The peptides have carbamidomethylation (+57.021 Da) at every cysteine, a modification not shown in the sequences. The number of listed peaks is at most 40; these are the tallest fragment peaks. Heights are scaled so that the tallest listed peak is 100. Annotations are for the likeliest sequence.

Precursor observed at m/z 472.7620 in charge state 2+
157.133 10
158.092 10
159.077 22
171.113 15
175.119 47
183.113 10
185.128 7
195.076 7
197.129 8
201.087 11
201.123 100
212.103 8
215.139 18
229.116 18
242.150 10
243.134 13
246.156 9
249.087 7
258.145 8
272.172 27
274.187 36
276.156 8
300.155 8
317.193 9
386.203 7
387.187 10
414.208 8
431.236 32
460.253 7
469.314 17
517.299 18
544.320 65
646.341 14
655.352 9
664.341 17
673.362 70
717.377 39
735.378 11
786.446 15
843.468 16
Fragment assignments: y1-NH3+ at 158.092, b2+ at 159.077, y1+ at 175.119, y2+ at 246.156, internal-GLE at 300.155, y3+ at 317.193, y4-NH3+ at 414.208, y4+ at 431.236, y5+ at 544.320, y6-H2O+ at 655.352, y6+ at 673.362, y7+ at 786.446, y8+ at 843.468
Top hit: TGLELNAAR
Posterior probability: 0.99
Modifications: none; Formula: C39H69N13O14; Theoretical neutral mass: 943.5087 Da; Error: +0.8 ppm; Cleavages seen: 8 of 8; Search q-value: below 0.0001; From protein: Molybdenum cofactor biosynthesis domain protein (SPO3759, Q5LM04); Position in protein: 109-117; Species: Ruegeria pomeroyi; Observed mass: 943.509 Da; Order taken from the database: none

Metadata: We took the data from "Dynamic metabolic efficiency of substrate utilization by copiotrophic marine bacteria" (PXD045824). The study's record names Alteromonas macleodii and Ruegeria pomeroyi DSS-3. Sample details: strain: DSS-3; material: cells; medium: glucose + acetate. Cleavage enzyme: trypsin. For these measurements the instrument was Orbitrap Fusion.